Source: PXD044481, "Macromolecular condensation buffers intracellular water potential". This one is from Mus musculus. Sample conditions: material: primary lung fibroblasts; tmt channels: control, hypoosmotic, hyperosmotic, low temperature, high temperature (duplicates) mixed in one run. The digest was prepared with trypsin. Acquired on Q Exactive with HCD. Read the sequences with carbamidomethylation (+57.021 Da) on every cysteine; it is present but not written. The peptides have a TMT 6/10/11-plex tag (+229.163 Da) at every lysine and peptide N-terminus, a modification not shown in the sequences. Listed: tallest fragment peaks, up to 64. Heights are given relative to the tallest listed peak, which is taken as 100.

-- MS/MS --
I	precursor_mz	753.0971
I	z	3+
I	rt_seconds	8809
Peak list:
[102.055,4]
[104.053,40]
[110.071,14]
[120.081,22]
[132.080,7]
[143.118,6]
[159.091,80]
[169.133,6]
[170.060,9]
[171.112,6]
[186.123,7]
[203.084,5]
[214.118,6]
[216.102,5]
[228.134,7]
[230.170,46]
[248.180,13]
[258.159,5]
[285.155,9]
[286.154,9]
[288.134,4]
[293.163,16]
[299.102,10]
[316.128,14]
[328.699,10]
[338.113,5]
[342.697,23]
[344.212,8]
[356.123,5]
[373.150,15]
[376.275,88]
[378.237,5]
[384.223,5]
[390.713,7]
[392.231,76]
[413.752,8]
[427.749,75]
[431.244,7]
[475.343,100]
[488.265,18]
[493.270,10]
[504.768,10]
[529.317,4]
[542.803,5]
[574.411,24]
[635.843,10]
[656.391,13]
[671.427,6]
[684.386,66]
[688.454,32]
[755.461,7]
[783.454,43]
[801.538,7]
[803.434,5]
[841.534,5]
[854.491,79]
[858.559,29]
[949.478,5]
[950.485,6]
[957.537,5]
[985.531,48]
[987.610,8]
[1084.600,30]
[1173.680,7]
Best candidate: NSGPVVAMVWEGLNVVK, probability 99%
Mods: only the fixed ones
Molecular formula: C97[13C]8H171N23[15N]2O27S
Theoretical neutral mass: 2256.2706 Da
Precursor error: -0.5 ppm
Matched intensity: 71%
Bonds covered: 15 of 16
Neutral mass: 2256.269 Da
Order not shown by the fragments: P4-V5
Fragment assignments:
imm. E 102.055
imm. M 104.053
int. VA-CO 143.118
imm. W 159.091
int. VA 171.112
int. NV-CO 186.123
int. AM 203.084
int. NV 214.118
int. LN 228.134
cleaved tag 230.170
int. VW-CO 258.159
int. GLN 285.155
int. VW 286.154
int. WE-CO 288.134
int. WE 316.128
b1+ 344.212
int. WEG 373.150
y1+ 376.275
int. GLNV 384.223
b2+ 431.244
y2+ 475.343
b3+ 488.265
y3+ 574.411
a5+ 656.391
y4-NH3+ 671.427
b5+ 684.386
y4+ 688.454
a6+ 755.461
b6+ 783.454
y5+ 801.538
y6-NH3+ 841.534
b7+ 854.491
y6+ 858.559
y16++ 957.537
b8+ 985.531
y7+ 987.610
b9+ 1084.600
y8+ 1173.680